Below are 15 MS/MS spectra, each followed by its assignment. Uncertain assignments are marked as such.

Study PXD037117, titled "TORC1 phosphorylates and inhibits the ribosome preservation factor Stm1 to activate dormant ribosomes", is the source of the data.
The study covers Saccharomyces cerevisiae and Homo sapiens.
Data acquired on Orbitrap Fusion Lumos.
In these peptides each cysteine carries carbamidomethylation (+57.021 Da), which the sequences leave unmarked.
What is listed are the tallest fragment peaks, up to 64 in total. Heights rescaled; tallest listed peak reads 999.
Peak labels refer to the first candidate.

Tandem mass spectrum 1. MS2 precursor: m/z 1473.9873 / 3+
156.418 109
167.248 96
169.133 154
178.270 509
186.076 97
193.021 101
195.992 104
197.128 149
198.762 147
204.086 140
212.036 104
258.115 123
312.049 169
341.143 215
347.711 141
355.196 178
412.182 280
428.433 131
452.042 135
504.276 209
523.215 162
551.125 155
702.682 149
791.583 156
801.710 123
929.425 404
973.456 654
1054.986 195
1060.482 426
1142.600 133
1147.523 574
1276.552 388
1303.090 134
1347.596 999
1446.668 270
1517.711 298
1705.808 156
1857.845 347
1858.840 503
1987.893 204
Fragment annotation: no assignments
What it could be: unidentified

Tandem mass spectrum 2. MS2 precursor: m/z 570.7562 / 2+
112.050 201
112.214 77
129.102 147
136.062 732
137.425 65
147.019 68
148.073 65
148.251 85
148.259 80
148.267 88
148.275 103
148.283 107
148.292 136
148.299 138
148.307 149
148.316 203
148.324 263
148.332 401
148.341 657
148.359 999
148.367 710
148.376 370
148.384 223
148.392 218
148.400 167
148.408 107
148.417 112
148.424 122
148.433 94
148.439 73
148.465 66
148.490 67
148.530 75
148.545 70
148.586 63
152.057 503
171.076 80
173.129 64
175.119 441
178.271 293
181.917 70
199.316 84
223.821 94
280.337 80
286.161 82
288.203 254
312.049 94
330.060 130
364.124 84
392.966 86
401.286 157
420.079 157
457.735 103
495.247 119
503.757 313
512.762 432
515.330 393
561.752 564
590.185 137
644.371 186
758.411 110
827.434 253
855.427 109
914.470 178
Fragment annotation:
175.12,y1
288.20,y2
401.29,y3
515.33,y4
644.37,y5
758.41,y6
827.43,y7-H3PO4
914.47,y8-H3PO4
457.74,y8-H3PO4^2+
561.75,precursor-H2O^2+
What it could be:
1. QSS[Phospho]NENLIR	85%
2. QS[Phospho]SNENLIR	15%
Calculated monoisotopic mass: 1139.4972 Da
Bond coverage: 6 of 8
Residues the ladder does not order: Q1-S3

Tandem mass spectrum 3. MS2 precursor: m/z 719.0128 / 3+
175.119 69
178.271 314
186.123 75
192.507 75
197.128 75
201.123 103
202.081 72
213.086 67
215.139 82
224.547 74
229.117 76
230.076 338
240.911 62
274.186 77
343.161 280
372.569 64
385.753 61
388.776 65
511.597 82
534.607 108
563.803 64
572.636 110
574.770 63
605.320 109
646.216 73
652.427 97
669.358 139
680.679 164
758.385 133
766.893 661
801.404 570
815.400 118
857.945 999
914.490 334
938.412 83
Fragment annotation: no assignments
What it could be: unassigned

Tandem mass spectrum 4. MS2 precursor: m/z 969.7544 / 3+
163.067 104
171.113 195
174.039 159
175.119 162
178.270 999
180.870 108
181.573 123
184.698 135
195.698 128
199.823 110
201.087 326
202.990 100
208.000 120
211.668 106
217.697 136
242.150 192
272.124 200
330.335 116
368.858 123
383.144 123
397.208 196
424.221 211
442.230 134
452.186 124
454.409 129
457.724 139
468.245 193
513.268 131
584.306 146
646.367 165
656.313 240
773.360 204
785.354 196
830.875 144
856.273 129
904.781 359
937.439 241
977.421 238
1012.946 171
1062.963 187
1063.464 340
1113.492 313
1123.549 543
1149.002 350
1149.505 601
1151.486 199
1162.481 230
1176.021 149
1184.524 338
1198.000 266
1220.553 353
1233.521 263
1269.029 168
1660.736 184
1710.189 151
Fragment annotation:
175.12,y1
656.31,y5
785.35,y6
1123.55,y9
1162.48,y19^2+
1198.00,y20^2+
1233.52,y21^2+
1269.03,y22^2+
171.11,b2
242.15,b3
442.23,b5
513.27,b6
584.31,b7
773.36,y13-H3PO4^2+
1660.74,y14-H3PO4
830.88,y14-H3PO4^2+
1062.96,y18-H3PO4^2+
1113.49,y19-H3PO4^2+
1149.00,y20-H3PO4^2+
1184.52,y21-H3PO4^2+
424.22,b5-H2O
201.09,AE internal
272.12,AEA internal
468.25,PQIE internal
1063.46,y18-H3PO4^2+ isotope
1149.51,y20-H3PO4^2+ isotope
What it could be:
1. GLAEAAATTAYEDSES[Phospho]HPQIEEQSHR	55%
2. GLAEAAATTAYEDS[Phospho]ESHPQIEEQSHR	45%

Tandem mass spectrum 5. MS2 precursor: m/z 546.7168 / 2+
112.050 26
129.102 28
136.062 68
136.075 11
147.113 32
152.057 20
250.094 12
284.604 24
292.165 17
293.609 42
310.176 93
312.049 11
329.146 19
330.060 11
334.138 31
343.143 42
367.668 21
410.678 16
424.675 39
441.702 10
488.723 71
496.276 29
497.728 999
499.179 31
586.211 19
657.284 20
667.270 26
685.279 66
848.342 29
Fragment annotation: no assignments
What it could be: no confident match

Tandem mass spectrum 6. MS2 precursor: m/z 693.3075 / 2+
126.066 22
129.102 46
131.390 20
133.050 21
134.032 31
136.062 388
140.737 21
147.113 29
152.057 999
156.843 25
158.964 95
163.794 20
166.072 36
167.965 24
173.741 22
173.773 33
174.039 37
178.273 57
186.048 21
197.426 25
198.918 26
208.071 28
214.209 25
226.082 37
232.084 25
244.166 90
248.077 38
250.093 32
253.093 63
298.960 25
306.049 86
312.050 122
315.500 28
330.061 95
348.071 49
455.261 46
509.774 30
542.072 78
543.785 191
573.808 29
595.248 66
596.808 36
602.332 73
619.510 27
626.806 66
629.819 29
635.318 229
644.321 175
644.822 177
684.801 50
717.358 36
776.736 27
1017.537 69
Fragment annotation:
147.11,y1
244.17,y2
455.26,y4
602.33,y5
717.36,y6
1017.54,y9
129.10,y1-H2O
543.79,y10-H3PO4^2+
644.32,precursor-H3PO4^2+
684.80,precursor-NH3^2+
644.82,precursor-H3PO4^2+ isotope
What it could be:
1. NSS[Phospho]ATKDFPNPK	70%
2. NS[Phospho]SATKDFPNPK	20%
3. NSSAT[Phospho]KDFPNPK	5%

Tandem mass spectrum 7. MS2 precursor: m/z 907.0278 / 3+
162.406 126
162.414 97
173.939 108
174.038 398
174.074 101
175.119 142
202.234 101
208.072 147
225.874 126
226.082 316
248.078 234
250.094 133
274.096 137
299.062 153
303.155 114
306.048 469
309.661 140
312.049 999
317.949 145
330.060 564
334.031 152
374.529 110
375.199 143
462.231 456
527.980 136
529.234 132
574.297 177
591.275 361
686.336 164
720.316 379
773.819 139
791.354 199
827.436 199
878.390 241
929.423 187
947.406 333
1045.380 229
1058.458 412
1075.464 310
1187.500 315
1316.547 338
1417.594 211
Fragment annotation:
175.12,y1
375.20,y3
462.23,y4
591.28,y5
720.32,y6
791.35,y7
878.39,y8
1045.38,y9
686.34,b6
929.42,b9
1058.46,b10
1187.50,b11
1316.55,b12
1417.59,b13
773.82,b14^2+
947.41,y9-H3PO4
1075.46,y10-H3PO4
What it could be:
1. KEVEAEGDAEEETEQS[Phospho]SAEESAER	95%
Calculated monoisotopic mass: 2718.0665 Da
Bond coverage: 15 of 23
Residues the ladder does not order: K1-E6, G7-A9, A22-E23

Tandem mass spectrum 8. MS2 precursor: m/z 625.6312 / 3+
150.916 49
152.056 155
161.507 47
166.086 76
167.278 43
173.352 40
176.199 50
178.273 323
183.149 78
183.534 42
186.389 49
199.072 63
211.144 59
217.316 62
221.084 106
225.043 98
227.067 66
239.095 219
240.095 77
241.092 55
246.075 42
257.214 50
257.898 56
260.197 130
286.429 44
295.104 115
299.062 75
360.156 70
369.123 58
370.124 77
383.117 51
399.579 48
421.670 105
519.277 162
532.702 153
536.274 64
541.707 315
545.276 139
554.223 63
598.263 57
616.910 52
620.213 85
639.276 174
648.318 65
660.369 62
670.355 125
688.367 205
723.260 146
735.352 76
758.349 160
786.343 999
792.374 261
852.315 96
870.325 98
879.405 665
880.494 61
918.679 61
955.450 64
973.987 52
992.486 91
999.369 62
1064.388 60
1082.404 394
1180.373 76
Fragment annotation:
260.20,y2
519.28,y5
648.32,y6
735.35,y7
792.37,y8
879.41,y9
992.49,y10
545.28,y11^2+
639.28,b5
786.34,b6
536.27,y11-H2O^2+
688.37,b6-H3PO4
758.35,a6
What it could be:
1. KTS[Phospho]ELFPLSGSESGDIK	55%
2. KT[Phospho]SELFPLSGSESGDIK	40%

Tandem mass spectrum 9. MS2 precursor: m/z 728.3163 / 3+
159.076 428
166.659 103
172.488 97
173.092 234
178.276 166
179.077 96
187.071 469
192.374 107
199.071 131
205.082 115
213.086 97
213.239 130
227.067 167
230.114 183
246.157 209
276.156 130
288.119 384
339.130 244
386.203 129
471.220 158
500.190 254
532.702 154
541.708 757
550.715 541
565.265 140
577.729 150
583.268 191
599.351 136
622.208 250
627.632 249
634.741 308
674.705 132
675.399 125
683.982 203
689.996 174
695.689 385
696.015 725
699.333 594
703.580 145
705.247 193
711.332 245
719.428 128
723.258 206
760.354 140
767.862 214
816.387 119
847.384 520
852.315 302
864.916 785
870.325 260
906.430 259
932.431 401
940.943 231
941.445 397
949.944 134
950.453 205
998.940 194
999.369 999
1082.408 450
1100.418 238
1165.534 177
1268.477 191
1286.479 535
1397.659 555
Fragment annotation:
276.16,y2
760.35,y6
847.38,y7
1397.66,y12
699.33,y12^2+
767.86,y13^2+
816.39,y14^2+
864.92,y15^2+
998.94,y17^2+
187.07,b2
906.43,y16-H3PO4^2+
949.94,y17-H3PO4^2+
159.08,a2
950.45,y17-H3PO4^2+ isotope
What it could be:
1. GEST[Phospho]PPHPPENLSSSFYEK	90%
2. GES[Phospho]TPPHPPENLSSSFYEK	10%
Calculated monoisotopic mass: 2181.9256 Da
Bond coverage: 8 of 18
Residues the ladder does not order: G1-E2, S3-T4, P8-L12, S14-Y17, E18-K19

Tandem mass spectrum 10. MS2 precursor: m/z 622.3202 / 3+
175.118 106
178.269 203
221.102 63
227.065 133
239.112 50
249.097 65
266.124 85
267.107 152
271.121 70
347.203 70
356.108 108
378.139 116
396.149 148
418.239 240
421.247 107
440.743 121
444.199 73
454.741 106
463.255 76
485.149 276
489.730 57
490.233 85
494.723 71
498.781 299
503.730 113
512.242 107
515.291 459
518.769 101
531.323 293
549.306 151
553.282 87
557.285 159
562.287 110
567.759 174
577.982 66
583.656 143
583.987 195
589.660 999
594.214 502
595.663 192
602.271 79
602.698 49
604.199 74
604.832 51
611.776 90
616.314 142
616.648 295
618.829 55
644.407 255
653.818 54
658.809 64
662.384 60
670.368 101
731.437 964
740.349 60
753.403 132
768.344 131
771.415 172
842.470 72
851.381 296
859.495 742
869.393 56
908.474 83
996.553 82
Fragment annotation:
175.12,y1
347.20,y3
418.24,y4
531.32,y5
644.41,y6
731.44,y7
859.50,y8
996.55,y9
498.78,y9^2+
549.31,y10^2+
662.38,y12^2+
768.34,b6
869.39,b7
503.73,b8^2+
567.76,b9^2+
842.47,y8-NH3
421.25,y8-H2O^2+
271.12,b2-NH3
444.20,b4-H3PO4
557.29,b5-H3PO4
670.37,b6-H3PO4
771.42,b7-H3PO4
851.38,b7-H2O
908.47,b8-H3PO4
454.74,b8-H3PO4^2+
494.72,b8-H2O^2+
518.77,b9-H3PO4^2+
562.29,b10-H3PO4^2+
602.27,b10-H2O^2+
618.83,b11-H3PO4^2+
658.81,b11-H2O^2+
740.35,a6
589.66,precursor-H3PO4^3+
616.31,precursor-H2O^3+
616.65,precursor-NH3^3+
221.10,TH-H2O internal
239.11,TH internal
266.12,HQ internal
What it could be:
1. MRSS[Phospho]LLTHQSLLATAR	65%
2. MRS[Phospho]SLLTHQSLLATAR	35%

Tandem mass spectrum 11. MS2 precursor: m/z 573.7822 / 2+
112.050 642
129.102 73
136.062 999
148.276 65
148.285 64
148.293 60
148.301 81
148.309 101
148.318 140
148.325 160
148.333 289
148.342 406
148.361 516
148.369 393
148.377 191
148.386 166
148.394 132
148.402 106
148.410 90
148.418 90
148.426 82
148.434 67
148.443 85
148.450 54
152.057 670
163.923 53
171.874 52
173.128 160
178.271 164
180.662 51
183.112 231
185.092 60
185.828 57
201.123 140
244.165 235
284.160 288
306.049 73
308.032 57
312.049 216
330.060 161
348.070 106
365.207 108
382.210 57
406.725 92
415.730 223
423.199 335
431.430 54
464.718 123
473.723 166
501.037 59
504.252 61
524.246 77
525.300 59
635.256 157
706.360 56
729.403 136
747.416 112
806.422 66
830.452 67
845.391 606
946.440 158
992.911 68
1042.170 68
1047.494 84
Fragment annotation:
244.17,y2
635.26,y5
845.39,y7
423.20,y7^2+
946.44,y8
473.72,y8^2+
1047.49,y9
524.25,y9^2+
201.12,b2
129.10,y1-H2O
747.42,y7-H3PO4
464.72,y8-H2O^2+
183.11,b2-H2O
284.16,b3-H2O
173.13,a2
What it could be:
1. VTTPLHSS[Phospho]PK	70%
2. VTTPLHS[Phospho]SPK	30%

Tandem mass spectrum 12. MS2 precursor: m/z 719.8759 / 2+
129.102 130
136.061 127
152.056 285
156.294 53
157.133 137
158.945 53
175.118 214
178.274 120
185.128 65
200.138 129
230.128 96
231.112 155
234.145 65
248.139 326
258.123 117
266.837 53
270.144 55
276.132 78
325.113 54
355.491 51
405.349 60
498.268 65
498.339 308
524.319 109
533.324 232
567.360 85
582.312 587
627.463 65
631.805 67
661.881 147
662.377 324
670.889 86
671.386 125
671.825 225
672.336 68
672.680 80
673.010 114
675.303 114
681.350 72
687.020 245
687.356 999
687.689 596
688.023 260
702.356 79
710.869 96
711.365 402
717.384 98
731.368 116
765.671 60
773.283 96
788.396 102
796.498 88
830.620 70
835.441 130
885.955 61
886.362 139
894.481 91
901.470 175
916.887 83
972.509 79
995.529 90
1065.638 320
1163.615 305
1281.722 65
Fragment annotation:
175.12,y1
498.34,y4
894.48,y7
995.53,y8
498.27,y8^2+
1163.62,y10
582.31,y10^2+
276.13,b2
567.36,y5-H3PO4
796.50,y7-H3PO4
1065.64,y10-H3PO4
533.32,y10-H3PO4^2+
258.12,b2-H2O
248.14,a2
670.89,precursor-H3PO4^2+
710.87,precursor-H2O^2+
711.37,precursor-NH3^2+
270.14,PAT internal
671.39,precursor-H3PO4^2+ isotope
What it could be:
1. QFPATTKS[Phospho]PLLR	95%
Calculated monoisotopic mass: 1437.7381 Da
Bond coverage: 5 of 11
Residues the ladder does not order: Q1-F2, P3-A4, T6-S8, P9-L11

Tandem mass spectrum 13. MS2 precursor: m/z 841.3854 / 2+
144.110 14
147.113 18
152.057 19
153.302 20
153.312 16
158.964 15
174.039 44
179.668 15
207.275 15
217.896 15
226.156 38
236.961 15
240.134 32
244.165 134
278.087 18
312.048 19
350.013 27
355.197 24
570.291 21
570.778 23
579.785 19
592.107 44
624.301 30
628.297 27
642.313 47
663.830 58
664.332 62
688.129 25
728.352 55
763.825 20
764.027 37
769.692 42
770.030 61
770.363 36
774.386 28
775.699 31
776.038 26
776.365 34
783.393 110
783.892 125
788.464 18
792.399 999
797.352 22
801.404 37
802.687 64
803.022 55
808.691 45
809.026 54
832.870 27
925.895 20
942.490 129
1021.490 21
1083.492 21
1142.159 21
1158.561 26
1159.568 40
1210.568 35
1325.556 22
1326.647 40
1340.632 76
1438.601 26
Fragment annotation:
147.11,y1
244.17,y2
942.49,y8
1158.56,y10
579.79,y10^2+
1325.56,y11
1438.60,b12
226.16,y2-H2O
355.20,y3-H2O
570.29,y5-H2O
570.78,y10-H2O^2+
1326.65,y12-H3PO4
663.83,y12-H3PO4^2+
728.35,y13-H3PO4^2+
240.13,b2-H2O
642.31,b6-H3PO4
1340.63,b12-H3PO4
792.40,precursor-H3PO4^2+
832.87,precursor-NH3^2+
664.33,y12-H3PO4^2+ isotope
What it could be:
1. KEVS[Phospho]SEPKETNEPK	95%
Calculated monoisotopic mass: 1680.7608 Da
Bond coverage: 5 of 13
Residues the ladder does not order: K1-V3, S5-E6, P7-E12

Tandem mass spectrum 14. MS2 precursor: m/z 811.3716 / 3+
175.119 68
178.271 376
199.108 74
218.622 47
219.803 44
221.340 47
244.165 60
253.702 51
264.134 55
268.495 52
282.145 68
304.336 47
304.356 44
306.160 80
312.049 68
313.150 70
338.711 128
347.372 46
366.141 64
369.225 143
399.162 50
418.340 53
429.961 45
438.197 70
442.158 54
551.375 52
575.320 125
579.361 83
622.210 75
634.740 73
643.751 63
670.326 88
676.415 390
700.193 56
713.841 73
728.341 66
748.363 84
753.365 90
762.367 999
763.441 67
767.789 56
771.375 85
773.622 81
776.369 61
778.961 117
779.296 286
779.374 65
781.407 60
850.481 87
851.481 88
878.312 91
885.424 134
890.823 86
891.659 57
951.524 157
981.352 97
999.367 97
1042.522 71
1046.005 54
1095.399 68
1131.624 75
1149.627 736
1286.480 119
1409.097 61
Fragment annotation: no assignments
What it could be: none found

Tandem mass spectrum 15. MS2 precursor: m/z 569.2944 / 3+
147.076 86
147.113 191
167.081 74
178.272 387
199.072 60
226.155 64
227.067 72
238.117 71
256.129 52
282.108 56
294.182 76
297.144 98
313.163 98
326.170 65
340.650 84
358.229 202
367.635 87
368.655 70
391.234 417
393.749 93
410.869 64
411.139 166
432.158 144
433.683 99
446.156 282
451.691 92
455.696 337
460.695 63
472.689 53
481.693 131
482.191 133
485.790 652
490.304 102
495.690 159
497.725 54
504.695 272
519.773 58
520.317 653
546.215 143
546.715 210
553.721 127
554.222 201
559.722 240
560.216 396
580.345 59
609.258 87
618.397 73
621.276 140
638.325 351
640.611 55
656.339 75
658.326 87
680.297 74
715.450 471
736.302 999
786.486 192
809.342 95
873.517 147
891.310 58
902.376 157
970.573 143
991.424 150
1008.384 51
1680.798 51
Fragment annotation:
147.11,y1
294.18,y2
391.23,y3
490.30,y4
618.40,y5
715.45,y6
358.23,y6^2+
786.49,y7
393.75,y7^2+
873.52,y8
970.57,y9
485.79,y9^2+
411.14,b3
621.28,b5
736.30,b6
368.66,b6^2+
460.70,b8^2+
991.42,b9
658.33,b12^2+
313.16,b3-H3PO4
638.33,b6-H3PO4
902.38,b8-H2O
451.69,b8-H2O^2+
226.16,PK internal
238.12,PSA-H2O internal
256.13,PSA internal
326.17,PLD internal
580.35,PSAPKV internal
What it could be:
1. SRS[Phospho]PLDPSAPKVPFK	55%
2. S[Phospho]RSPLDPSAPKVPFK	45%